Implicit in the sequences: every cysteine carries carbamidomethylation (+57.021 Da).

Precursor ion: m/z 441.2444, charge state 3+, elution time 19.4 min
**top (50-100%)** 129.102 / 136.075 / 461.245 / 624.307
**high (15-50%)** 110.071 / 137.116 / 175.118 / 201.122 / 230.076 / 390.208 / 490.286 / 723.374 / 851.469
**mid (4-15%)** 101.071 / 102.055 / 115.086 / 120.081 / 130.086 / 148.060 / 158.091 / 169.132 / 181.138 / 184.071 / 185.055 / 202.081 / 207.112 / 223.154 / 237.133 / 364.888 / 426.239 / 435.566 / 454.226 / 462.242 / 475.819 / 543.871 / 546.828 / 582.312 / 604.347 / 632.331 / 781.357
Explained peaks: 175.118 (y1 +R), 390.208 (y3 +SQ), 461.245 (y4 +A), 624.307 (y5 +Y), 723.374 (y6 +V), 851.469 (y7 +K), 426.239 (y7++), 490.286 (y8++ +K), 546.828 (y9++ +I), 364.888 (y9+++), 604.347 (y10++ +D), 230.076 (b2 +ND), 158.091 (y1-NH3), 454.226 (b4-NH3), 202.081 (a2), 435.566 (precursor-NH3+++), 101.071 (imm(Q)), 136.075 (imm(Y))
Best candidate: NDIKKVYASQR - confident, 99%
Modifications: none
Elemental formula: C57H96N18O18
Monoisotopic mass: 1320.7150 Da
Error: -2.7 ppm
Share of listed intensity explained: 56%
Source protein: Large ribosomal subunit protein uL4 (RPL4, P36578)
Protein positions: 178-188
Order taken from the database: S9-Q10

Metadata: The sample originates from Homo sapiens. Sample details: material: cell lysate; method: SILAC, Q Exactive; silac pair: MCF-10A vs MCF-7. Fragmentation was done with HCD.